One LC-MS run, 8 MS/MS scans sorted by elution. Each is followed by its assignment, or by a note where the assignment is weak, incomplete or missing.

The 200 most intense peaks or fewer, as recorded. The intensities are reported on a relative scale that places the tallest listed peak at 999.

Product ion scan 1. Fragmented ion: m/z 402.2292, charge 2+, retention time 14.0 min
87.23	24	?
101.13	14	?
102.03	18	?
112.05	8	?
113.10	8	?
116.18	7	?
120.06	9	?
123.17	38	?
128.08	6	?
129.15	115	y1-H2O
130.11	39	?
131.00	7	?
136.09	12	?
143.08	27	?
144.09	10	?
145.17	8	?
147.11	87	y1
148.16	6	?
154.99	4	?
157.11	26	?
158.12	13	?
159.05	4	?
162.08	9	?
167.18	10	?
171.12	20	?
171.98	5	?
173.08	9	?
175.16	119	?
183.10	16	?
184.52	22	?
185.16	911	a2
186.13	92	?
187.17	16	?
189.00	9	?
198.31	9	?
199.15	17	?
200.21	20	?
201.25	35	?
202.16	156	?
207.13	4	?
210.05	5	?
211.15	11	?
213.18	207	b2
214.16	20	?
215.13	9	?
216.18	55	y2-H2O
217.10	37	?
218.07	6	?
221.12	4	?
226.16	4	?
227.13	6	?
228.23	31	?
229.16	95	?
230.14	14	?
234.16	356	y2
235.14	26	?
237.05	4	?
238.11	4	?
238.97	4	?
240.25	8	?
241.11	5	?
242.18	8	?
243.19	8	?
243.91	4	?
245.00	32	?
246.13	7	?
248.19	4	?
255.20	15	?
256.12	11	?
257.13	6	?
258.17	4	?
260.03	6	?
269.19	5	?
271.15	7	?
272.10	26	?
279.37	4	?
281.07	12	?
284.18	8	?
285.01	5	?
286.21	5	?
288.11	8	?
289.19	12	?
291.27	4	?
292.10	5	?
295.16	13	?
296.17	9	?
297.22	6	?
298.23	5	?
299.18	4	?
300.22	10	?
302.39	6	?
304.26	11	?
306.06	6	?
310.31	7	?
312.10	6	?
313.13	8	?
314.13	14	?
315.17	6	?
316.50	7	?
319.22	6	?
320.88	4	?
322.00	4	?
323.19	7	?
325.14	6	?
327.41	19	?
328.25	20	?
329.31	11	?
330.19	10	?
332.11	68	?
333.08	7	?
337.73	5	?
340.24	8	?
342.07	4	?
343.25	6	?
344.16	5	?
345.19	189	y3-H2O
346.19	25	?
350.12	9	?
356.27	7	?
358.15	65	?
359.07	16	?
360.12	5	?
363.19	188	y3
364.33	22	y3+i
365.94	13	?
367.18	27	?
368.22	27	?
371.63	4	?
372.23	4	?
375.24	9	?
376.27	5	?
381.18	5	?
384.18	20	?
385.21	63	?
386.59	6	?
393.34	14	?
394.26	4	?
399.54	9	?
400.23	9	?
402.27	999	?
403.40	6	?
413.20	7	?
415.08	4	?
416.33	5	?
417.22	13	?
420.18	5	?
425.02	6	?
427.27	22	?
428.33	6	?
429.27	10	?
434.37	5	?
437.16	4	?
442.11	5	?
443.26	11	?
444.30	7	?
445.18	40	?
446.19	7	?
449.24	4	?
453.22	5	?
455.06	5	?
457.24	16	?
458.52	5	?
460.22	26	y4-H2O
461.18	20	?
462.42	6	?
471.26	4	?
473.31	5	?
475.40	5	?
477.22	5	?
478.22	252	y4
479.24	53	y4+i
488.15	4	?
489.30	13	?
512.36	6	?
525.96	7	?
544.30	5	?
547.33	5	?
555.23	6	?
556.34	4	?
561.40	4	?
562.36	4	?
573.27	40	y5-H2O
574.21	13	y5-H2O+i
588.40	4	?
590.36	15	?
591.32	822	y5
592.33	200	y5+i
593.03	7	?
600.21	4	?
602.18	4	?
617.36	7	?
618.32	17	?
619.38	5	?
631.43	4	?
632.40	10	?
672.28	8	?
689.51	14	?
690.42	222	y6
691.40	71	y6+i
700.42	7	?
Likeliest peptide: LVIDESK
ID confidence: 0.99

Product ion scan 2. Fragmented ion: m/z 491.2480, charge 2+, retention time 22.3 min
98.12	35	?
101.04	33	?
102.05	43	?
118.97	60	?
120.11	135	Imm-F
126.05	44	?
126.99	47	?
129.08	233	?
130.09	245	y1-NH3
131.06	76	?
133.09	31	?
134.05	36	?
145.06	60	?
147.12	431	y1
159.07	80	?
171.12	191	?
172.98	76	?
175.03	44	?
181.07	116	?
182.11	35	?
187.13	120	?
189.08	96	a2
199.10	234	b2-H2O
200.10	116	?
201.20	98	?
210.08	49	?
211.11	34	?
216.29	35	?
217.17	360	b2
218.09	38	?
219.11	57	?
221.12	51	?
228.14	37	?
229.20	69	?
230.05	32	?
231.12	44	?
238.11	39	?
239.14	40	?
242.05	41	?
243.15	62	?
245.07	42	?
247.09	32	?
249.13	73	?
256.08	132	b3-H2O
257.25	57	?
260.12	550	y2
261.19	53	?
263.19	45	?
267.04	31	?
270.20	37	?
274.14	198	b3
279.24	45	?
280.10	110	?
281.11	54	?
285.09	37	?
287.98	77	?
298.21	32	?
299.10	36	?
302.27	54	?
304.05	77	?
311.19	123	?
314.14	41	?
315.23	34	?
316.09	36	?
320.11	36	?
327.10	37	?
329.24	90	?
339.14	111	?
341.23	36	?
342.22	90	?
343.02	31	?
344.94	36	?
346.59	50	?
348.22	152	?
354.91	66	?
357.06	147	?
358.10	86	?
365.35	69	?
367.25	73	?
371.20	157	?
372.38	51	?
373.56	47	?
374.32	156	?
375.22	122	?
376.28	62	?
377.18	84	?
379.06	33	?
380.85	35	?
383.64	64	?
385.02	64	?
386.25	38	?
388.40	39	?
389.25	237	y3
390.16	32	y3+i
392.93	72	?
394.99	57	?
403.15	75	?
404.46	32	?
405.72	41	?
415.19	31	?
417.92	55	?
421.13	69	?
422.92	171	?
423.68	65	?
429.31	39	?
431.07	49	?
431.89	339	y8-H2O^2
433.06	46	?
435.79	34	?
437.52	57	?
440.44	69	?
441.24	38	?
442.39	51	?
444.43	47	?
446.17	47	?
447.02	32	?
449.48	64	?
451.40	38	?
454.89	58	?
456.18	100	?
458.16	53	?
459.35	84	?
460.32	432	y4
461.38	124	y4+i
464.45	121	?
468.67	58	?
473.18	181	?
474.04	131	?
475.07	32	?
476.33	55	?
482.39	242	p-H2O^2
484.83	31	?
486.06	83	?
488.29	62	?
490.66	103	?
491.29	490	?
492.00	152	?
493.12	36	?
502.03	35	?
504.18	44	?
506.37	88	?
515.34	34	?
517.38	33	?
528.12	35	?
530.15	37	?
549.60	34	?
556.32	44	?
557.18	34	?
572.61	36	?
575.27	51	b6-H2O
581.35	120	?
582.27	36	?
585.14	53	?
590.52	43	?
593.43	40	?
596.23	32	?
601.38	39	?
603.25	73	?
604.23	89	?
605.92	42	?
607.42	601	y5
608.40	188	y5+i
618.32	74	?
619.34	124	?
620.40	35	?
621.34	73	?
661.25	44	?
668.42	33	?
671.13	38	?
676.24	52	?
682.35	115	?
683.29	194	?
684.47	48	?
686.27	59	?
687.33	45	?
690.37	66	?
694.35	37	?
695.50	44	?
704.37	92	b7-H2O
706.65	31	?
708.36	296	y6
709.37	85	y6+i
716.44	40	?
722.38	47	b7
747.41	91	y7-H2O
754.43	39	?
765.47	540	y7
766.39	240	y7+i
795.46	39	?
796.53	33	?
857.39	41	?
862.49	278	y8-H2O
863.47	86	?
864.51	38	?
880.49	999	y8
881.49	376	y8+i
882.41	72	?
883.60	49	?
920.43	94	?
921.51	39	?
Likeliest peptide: TDGTFAEIK
ID confidence: 0.99

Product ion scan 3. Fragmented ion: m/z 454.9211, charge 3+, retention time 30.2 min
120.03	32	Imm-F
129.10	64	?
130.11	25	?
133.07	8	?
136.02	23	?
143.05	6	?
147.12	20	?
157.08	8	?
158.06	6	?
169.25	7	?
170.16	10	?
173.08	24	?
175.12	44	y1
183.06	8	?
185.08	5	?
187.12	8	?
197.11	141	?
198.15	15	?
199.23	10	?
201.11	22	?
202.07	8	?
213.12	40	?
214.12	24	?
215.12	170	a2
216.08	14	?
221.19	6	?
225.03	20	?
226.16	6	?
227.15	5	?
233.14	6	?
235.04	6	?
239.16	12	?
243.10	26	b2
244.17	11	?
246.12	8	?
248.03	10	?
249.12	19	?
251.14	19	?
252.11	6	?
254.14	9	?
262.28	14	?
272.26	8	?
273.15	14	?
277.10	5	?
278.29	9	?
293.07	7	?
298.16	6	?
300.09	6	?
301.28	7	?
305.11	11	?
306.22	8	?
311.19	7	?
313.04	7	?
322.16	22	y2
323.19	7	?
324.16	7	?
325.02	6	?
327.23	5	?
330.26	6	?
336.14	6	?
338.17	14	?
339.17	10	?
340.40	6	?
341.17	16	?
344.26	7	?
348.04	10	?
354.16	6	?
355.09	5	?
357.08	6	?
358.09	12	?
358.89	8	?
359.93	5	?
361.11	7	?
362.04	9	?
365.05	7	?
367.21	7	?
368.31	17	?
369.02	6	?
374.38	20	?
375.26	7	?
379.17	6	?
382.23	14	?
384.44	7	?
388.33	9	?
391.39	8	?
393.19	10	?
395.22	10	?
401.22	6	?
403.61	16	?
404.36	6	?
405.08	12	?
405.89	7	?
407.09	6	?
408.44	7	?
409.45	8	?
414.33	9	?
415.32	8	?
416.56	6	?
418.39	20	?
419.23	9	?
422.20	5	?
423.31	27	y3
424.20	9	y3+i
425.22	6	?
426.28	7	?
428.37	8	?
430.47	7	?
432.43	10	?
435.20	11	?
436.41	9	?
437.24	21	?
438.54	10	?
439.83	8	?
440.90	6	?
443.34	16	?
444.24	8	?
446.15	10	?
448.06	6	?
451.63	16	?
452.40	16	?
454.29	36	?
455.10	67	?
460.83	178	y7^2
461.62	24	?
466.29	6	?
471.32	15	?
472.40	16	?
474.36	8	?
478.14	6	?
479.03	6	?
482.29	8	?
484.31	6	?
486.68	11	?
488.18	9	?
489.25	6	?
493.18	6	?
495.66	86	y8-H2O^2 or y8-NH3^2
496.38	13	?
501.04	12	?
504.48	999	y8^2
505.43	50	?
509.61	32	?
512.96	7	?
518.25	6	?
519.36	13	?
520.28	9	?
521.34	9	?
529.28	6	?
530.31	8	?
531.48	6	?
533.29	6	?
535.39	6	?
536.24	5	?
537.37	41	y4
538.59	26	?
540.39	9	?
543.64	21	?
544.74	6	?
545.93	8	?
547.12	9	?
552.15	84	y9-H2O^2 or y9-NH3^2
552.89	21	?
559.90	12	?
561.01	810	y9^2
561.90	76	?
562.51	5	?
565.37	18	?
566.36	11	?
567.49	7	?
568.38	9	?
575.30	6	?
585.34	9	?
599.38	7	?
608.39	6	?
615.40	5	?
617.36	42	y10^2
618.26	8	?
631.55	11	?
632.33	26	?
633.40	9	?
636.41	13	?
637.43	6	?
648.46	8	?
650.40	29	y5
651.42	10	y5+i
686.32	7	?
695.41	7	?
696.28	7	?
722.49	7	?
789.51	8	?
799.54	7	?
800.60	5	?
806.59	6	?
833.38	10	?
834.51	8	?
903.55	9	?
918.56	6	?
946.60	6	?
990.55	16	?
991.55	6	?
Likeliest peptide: EILSNRLNTFR
ID confidence: 0.99

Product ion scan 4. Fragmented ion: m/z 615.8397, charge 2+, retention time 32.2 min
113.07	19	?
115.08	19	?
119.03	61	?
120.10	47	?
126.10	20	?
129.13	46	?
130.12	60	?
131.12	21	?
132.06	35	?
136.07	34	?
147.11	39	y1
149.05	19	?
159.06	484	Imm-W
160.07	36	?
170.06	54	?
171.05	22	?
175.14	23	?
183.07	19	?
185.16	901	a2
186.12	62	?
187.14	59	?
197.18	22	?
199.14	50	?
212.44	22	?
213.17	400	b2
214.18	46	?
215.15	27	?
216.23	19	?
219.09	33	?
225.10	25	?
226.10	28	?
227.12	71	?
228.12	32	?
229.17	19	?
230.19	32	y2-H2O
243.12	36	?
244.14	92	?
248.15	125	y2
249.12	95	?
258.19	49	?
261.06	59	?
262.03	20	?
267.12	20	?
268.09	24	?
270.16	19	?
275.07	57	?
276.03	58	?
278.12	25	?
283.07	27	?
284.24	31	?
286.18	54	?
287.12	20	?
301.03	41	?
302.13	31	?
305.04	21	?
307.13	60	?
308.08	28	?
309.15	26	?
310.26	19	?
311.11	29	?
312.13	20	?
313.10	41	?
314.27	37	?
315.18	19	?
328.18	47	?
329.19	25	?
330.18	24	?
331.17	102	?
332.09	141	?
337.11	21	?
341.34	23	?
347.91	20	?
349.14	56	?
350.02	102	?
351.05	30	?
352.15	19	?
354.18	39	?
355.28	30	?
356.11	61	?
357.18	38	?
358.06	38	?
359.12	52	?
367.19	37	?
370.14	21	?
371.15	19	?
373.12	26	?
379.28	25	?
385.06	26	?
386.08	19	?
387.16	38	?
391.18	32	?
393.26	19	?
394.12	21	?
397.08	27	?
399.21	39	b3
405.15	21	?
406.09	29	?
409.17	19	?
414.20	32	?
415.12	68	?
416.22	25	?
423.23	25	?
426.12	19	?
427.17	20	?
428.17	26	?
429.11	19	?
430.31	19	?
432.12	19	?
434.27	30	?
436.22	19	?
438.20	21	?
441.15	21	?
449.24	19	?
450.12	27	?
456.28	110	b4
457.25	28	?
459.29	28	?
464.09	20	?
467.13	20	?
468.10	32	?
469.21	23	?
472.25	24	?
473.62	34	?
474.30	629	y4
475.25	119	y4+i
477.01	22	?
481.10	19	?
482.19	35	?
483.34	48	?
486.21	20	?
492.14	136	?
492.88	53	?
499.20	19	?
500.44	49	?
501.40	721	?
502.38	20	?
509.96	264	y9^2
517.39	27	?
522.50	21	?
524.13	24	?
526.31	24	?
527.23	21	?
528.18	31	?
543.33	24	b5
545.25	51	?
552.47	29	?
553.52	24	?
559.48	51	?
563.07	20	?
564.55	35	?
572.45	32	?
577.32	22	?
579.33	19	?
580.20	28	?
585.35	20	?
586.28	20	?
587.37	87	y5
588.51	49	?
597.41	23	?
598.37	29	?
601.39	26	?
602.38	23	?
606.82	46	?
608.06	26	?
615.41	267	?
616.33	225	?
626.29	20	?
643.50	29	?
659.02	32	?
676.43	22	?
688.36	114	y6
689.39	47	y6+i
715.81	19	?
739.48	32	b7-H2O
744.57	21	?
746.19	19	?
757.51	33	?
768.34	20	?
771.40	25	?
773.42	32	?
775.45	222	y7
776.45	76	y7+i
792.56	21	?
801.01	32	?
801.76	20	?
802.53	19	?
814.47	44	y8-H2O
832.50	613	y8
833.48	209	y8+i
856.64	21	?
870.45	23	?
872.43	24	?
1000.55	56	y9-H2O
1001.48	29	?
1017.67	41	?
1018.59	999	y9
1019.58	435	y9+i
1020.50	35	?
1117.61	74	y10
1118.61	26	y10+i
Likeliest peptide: IVWGSTLPETK
ID confidence: 0.99

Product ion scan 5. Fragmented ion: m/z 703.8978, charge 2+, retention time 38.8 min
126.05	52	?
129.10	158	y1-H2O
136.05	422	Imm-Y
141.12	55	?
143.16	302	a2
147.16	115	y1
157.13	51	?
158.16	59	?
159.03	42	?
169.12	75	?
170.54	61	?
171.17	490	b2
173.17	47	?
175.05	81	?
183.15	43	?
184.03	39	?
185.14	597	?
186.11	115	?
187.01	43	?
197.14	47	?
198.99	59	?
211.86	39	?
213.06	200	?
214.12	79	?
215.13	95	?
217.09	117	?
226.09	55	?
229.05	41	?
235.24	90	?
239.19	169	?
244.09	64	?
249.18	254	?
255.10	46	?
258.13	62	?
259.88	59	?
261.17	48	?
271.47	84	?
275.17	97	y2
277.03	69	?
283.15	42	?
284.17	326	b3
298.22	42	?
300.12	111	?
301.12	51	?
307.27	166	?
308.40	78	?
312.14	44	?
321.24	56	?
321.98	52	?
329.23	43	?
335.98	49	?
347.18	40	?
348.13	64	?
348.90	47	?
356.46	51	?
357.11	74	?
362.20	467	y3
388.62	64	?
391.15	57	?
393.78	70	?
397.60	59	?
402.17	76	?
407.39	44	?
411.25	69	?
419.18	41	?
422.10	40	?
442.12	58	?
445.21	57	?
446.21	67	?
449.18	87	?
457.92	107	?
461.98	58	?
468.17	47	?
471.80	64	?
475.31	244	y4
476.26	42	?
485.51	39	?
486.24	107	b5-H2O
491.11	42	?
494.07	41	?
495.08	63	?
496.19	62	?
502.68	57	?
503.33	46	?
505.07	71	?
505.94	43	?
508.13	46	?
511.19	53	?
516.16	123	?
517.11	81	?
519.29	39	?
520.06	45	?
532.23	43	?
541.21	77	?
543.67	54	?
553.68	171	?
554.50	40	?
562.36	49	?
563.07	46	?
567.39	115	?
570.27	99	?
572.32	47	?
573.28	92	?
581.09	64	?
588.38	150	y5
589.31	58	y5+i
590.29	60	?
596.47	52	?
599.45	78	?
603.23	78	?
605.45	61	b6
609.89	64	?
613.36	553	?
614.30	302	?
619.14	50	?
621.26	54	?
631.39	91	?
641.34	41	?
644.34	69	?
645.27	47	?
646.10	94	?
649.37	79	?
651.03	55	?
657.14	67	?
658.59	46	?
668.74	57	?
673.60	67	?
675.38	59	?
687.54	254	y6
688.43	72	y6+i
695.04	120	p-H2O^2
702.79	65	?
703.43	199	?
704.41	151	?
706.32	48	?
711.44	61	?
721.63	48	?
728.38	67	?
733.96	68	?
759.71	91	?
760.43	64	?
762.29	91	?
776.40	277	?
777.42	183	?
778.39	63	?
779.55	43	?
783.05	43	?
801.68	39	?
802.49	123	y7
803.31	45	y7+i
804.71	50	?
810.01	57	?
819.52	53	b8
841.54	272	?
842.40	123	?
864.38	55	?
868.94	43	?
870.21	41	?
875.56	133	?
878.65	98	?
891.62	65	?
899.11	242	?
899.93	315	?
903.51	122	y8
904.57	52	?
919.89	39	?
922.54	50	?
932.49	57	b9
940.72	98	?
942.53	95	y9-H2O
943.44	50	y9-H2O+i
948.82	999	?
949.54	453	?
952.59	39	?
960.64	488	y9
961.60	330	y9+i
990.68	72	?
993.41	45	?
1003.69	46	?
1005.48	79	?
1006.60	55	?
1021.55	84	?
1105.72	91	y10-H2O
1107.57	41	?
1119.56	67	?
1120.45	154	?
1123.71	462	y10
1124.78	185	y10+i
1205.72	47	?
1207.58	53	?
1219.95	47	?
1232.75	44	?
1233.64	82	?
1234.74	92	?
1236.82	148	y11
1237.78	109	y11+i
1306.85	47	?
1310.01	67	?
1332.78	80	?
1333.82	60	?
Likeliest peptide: VALYGTDVLISQK
ID confidence: 0.99

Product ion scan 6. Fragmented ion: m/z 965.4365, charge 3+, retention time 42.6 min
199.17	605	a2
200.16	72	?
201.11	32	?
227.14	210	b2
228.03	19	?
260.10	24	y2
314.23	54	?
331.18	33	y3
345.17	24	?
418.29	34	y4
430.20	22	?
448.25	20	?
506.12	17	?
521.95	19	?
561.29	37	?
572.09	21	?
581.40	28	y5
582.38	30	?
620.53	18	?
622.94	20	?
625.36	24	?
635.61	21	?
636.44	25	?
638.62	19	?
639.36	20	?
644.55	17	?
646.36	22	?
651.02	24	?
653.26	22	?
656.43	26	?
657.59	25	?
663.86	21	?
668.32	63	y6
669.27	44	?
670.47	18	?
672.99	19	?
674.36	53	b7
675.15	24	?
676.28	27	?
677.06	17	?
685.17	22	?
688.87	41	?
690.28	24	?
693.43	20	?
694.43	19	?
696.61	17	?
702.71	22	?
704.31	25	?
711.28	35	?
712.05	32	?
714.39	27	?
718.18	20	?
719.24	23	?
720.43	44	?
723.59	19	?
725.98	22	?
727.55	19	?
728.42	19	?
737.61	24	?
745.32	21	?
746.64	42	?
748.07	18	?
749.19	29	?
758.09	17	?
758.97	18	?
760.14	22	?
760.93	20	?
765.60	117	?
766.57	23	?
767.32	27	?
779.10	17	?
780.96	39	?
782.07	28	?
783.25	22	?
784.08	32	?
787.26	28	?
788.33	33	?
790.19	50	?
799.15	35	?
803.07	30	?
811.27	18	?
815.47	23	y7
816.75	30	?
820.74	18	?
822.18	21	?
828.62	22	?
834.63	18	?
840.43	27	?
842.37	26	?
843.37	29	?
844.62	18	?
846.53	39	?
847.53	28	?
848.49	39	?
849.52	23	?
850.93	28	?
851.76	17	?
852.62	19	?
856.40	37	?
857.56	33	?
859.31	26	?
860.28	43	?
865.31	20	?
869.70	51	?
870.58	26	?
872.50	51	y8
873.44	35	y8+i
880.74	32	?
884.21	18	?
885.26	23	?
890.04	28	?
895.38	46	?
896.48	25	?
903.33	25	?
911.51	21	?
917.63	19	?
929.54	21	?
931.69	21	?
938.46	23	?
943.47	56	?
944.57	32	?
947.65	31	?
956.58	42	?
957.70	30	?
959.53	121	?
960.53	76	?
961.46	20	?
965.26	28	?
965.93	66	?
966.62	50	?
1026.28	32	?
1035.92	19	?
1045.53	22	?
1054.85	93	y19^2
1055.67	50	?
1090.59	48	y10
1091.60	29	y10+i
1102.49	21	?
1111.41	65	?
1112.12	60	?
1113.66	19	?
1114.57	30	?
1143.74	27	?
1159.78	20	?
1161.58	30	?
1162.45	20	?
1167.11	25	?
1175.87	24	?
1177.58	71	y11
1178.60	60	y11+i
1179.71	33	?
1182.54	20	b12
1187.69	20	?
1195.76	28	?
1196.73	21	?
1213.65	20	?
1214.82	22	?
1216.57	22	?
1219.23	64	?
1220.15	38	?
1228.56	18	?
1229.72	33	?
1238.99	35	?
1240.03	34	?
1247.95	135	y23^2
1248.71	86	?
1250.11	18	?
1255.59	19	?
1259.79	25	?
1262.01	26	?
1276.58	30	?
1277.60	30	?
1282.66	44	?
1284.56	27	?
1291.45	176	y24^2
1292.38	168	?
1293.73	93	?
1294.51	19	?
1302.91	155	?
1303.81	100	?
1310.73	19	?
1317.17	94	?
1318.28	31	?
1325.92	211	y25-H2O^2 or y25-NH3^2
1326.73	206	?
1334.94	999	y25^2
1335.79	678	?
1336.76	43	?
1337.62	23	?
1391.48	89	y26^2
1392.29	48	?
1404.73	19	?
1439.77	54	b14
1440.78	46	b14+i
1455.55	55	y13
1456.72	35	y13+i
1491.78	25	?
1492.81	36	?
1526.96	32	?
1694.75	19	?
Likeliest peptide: IISSGSEIGNHSWAYDSMSGM(+15.99)SYSAIK
ID confidence: 0.55
Lower-ranked matches: IISSGSEIGNHSWAYDSM(+15.99)SGMSYSAIK - 0.45
These differ only in where the modification sits.

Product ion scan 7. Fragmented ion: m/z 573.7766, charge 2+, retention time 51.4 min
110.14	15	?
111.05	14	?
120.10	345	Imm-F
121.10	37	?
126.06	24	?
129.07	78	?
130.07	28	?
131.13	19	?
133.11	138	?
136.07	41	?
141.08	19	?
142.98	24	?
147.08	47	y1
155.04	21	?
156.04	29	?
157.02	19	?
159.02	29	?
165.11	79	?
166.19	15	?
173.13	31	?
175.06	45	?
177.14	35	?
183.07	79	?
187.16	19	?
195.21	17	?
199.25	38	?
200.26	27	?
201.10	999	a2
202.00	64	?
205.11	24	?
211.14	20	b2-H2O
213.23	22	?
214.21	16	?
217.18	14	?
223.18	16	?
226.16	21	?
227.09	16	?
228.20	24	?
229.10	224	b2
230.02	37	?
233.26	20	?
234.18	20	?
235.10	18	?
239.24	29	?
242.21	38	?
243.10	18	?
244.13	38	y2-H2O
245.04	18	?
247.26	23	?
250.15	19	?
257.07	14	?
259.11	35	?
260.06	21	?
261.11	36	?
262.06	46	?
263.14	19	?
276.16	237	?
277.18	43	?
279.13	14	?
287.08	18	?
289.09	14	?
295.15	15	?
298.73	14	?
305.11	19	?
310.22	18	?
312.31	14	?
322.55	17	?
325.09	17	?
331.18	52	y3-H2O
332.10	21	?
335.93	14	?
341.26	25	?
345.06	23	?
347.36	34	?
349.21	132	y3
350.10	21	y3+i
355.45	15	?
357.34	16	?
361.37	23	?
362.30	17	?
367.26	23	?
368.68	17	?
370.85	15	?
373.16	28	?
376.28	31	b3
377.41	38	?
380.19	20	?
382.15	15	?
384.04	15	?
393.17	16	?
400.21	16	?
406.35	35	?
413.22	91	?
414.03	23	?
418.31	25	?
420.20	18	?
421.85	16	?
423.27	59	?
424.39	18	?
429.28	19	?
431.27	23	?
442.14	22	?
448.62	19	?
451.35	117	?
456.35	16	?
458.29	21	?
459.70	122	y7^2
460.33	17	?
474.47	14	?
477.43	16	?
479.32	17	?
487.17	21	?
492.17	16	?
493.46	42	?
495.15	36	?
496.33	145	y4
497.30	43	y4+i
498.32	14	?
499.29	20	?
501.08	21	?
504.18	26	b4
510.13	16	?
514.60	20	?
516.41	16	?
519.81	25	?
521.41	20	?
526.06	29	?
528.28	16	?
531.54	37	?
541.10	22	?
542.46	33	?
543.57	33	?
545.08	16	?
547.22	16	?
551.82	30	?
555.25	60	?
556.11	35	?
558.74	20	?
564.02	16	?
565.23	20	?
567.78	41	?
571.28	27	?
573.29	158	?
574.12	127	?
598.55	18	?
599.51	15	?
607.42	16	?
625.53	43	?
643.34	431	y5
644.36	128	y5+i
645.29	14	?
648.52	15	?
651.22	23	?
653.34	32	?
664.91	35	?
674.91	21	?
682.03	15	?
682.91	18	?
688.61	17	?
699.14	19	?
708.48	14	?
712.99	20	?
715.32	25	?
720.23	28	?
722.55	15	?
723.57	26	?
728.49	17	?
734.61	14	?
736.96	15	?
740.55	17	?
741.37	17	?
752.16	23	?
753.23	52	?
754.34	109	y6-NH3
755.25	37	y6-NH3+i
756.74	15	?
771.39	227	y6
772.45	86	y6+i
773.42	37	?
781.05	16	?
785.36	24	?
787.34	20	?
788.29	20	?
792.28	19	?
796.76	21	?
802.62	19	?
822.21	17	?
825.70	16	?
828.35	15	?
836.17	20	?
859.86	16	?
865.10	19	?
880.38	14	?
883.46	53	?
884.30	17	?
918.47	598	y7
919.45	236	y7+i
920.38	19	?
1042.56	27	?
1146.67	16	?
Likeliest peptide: DIFQFFSDK
ID confidence: 0.99

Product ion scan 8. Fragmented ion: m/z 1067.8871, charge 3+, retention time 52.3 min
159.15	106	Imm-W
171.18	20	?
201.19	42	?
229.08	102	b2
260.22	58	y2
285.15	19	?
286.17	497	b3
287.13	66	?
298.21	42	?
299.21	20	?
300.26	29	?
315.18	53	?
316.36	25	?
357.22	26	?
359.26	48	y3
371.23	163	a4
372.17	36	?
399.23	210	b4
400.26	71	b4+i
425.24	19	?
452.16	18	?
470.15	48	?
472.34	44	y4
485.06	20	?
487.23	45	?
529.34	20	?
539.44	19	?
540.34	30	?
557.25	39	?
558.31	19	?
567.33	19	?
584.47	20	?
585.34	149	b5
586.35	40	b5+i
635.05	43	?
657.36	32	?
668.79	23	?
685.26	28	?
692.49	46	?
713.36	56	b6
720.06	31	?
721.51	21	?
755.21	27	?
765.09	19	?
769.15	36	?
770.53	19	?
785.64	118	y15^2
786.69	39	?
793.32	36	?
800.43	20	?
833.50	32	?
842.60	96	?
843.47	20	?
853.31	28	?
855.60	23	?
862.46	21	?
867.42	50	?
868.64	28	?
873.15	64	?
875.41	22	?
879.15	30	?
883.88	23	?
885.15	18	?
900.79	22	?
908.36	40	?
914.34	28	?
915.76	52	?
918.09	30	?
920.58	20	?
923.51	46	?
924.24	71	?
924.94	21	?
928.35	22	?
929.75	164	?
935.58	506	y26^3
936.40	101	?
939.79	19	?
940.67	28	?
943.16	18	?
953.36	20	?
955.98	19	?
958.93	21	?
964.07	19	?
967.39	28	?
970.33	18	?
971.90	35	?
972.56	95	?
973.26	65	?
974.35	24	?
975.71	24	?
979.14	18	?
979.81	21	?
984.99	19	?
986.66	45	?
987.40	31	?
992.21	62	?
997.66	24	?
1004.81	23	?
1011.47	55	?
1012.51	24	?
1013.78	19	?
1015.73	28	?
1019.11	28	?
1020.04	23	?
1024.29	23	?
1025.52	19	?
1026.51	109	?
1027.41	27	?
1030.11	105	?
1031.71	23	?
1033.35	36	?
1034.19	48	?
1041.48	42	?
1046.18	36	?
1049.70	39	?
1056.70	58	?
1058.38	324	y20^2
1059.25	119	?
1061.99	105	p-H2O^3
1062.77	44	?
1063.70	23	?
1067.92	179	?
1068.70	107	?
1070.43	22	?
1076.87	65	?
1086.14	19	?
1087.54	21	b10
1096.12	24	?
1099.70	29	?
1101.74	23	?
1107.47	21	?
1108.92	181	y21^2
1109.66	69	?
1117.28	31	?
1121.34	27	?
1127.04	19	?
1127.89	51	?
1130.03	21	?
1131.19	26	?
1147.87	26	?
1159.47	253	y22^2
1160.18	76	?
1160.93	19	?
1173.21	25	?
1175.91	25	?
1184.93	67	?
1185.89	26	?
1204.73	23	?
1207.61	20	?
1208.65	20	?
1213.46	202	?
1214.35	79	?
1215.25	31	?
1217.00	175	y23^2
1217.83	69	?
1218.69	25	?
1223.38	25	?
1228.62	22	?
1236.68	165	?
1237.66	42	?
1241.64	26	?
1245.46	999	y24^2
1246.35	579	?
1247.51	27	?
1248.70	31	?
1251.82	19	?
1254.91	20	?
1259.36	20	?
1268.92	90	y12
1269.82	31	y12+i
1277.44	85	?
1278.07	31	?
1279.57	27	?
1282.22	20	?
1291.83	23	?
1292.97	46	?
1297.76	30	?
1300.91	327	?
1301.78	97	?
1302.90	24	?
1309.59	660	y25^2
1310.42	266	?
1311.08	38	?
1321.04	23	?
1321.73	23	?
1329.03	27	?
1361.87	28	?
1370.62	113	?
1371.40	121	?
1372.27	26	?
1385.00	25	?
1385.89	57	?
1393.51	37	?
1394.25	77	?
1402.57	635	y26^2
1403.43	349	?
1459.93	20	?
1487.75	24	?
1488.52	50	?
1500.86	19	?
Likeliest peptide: DLGIWQGDTTGDLM(+15.99)LGEDLTRAQGAVLVLK
ID confidence: 0.99

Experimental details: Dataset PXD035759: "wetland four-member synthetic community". Experimental condition: organism: Ruminiclostridium cellulolyticum + Desulfovibrio vulgaris + Methanospirillum hungatei + Methanosaeta concilii; strain: H10 + Hildenborough + JF-1 + GP6; material: cells (quad-culture cell pellet); medium: modified VM medium with 10 g/L cellulose. The digestion used trypsin. Measured on LTQ Orbitrap Elite (HCD). Fragment masses are of low resolution, good to about 0.5 m/z.